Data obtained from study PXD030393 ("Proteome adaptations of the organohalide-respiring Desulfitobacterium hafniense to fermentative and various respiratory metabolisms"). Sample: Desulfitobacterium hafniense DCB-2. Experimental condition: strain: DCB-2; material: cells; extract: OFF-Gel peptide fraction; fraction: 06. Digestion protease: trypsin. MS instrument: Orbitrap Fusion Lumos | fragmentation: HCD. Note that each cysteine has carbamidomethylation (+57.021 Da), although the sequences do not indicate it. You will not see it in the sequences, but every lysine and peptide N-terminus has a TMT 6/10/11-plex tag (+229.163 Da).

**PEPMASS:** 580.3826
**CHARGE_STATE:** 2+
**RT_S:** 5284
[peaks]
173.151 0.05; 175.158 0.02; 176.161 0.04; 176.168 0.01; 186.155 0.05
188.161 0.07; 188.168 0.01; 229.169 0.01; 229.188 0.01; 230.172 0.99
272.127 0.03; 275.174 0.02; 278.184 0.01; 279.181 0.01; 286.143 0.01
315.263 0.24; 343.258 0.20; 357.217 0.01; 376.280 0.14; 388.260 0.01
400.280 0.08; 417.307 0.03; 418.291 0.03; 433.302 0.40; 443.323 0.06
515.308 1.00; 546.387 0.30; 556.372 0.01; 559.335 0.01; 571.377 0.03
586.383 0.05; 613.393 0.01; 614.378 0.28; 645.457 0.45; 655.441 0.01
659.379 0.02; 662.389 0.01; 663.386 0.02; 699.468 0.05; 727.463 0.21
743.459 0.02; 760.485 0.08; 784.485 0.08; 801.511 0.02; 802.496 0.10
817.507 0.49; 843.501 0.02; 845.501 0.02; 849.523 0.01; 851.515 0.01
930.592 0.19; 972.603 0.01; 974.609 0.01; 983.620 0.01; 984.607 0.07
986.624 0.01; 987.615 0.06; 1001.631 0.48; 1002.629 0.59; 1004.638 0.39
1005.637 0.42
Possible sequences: {"IGDVLGK": 0.99}
Formula: C47[13C]8H96N10[15N]2O14
Theoretical neutral mass: 1158.7378 Da
Precursor mass error: +11.1 ppm
Matched intensity: 63%
Bond coverage: 6 of 6
Protein match: Metal dependent phosphohydrolase (Dhaf_3058, B8G020)
Location: 11-17
Protein's organism: Desulfitobacterium hafniense
Observed mass: 1158.751 Da
Residues whose order the peaks leave open: none
What each peak is:
- 515.308: b3
- 230.172: intact tag
- 817.507: y6
- 645.457: y4
- 433.302: y2
- 546.387: y3
- 614.378: b4
- 315.263: a1
- 727.463: b5
- 343.258: b1
- 376.280: y1
- 400.280: b2
- 760.485: y5
- 784.485: b6
- 699.468: a5
- 586.383: a4
- 272.127: int. GDV
- 571.377: p-H2O 2+
- 743.459: y5-NH3